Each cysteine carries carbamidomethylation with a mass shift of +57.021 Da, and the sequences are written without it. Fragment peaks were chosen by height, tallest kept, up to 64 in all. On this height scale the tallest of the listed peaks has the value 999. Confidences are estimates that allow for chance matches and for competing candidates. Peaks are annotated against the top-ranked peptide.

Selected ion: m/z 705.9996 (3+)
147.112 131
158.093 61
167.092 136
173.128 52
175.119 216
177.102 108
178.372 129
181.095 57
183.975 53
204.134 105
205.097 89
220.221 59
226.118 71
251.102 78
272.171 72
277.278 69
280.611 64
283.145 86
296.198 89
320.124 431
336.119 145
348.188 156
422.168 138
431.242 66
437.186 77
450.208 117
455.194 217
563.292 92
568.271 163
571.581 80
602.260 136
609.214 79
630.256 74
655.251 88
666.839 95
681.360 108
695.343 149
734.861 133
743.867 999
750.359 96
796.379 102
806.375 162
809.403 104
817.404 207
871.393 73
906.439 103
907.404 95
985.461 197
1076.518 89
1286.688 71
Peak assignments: 147.11 (y1), 204.13 (y2), 348.19 (y4), 568.27 (y6), 681.36 (y7), 796.38 (y8), 666.84 (y13²⁺), 695.34 (y14²⁺), 743.87 (y15²⁺), 817.40 (y16²⁺), 205.10 (b2), 320.12 (b3), 630.26 (b5), 906.44 (y9-H2O), 907.40 (y9-NH3), 734.86 (y15-H2O²⁺), 177.10 (a2), 602.26 (a5), 336.12 (internal-GDY), 450.21 (internal-PGTGH), 563.29 (internal-PGTGHI)
Peptide call: FGDYFPGTGHIQDIGYGSGK 0.99
Mods: none | Molecular formula: C97H134N24O30 | Theoretical neutral mass: 2114.9698 Da | Explained intensity: 57% | Bond coverage: 12 of 19 | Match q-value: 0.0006

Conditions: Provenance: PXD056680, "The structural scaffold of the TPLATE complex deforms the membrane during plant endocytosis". Derived from Arabidopsis thaliana. The protease here was trypsin.